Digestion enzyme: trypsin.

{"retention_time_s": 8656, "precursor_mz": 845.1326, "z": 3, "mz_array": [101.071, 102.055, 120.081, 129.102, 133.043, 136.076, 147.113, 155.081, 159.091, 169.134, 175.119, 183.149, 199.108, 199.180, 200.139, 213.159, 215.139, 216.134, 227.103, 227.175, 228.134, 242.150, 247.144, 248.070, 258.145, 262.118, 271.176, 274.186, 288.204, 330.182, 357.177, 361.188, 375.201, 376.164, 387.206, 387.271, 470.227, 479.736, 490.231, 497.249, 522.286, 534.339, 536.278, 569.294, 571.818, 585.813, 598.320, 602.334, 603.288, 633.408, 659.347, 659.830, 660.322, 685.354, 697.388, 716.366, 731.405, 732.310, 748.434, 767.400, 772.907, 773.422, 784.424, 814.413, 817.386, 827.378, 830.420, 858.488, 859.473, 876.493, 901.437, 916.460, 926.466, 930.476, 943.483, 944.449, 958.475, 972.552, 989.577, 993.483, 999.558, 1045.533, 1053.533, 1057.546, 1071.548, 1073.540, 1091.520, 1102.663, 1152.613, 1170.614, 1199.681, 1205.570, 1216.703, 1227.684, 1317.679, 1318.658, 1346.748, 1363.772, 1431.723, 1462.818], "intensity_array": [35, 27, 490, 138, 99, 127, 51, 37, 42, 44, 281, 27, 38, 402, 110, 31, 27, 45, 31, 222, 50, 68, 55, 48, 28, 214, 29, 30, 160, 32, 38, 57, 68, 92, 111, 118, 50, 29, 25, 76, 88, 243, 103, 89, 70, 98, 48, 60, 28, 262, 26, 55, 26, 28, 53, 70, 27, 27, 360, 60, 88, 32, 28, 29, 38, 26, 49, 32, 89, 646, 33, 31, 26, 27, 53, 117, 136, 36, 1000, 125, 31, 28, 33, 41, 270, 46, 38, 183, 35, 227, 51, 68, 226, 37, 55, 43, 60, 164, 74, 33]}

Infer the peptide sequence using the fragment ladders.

For the precursor at m/z 845.1326 in charge state 3+, the neutral mass is 2532.376 Da.

y series, read from the C-terminus, beginning at water plus a proton (19.018):
y1 175.119: +156.101 = R
y2 288.204: +113.085 = L/I
y3 387.271: +99.067 = V
y4 534.339: +147.068 = F
y5 633.408: +99.069 = V
y6 748.434: +115.026 = D
y7 876.493: +128.059 = Q
y8 989.577: +113.084 = L/I
y9 1102.663: +113.086 = L/I
y10 1216.703: +114.040 = N
y11 1363.772: +147.069 = F
Last y ion to MH+: 1169.61 = an open gap

b series, read from the N-terminus, beginning at a proton (1.007):
b2 227.175: +226.168 = a mass that would fit L/I + L/I
b3 387.206: +160.031 = C(+57.02)
b5 602.334: +215.128 = a gap, perhaps K + S
b7 814.413: +212.079 = a gap, perhaps D + P
b8 901.437: +87.024 = S
b10 1071.548: +170.111 = a gap, perhaps A + V, or G + L/I
b11 1170.614: +99.066 = V
b12 1317.679: +147.065 = F
b13 1431.723: +114.044 = N

From these steps alone: [226.168]C[Carbamidomethyl][215.128][212.079]S[170.111]VFNLLQDVFVLR. Read L as L or I.

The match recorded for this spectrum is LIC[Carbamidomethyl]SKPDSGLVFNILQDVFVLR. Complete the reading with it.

226.168 = LI (calculated 226.168)
215.128 = SK (calculated 215.127)
212.079 = PD (calculated 212.080)
170.111 = GL (calculated 170.106)
The peptide's calculated mass is 2532.377 Da.

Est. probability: 99%
Explained peaks: y1 = 175.119, y2 = 288.204, y3 = 387.271, y4 = 534.339, y5 = 633.408, y6 = 748.434, y7 = 876.493, y8 = 989.577, y9 = 1102.663, y10 = 1216.703, y11 = 1363.772, b2 = 227.175, b3 = 387.206, b5 = 602.334, b7 = 814.413, b8 = 901.437, b9(2+) = 479.736, b10 = 1071.548, b10(2+) = 536.278, b11 = 1170.614, b11(2+) = 585.813, b12 = 1317.679, b12(2+) = 659.347, b13 = 1431.723, b13(2+) = 716.366, b14(2+) = 772.907, y2-NH3 = 271.176, y6-NH3 = 731.405, y7-H2O = 858.488, y7-NH3 = 859.473, y8-NH3 = 972.552, y10-NH3 = 1199.681, y11-NH3 = 1346.748, b10-H2O = 1053.533, b11-H2O = 1152.613, a2 = 199.180, NI-CO internal = 200.139, LV internal = 213.159, SK internal = 216.134, NI internal = 228.134, LQ internal = 242.150, VF internal = 247.144, C[Carbamidomethyl]S internal = 248.070, SGL internal = 258.145, FN internal = 262.118, LQD internal = 357.177, VFN internal = 361.188, FNI internal = 375.201, C[Carbamidomethyl]SK internal = 376.164, PDSGL internal = 470.227, QDVF internal = 490.231, PDSGLV internal = 569.294, imm(Q) = 101.071, imm(F) = 120.081, imm(C(cam)) = 133.043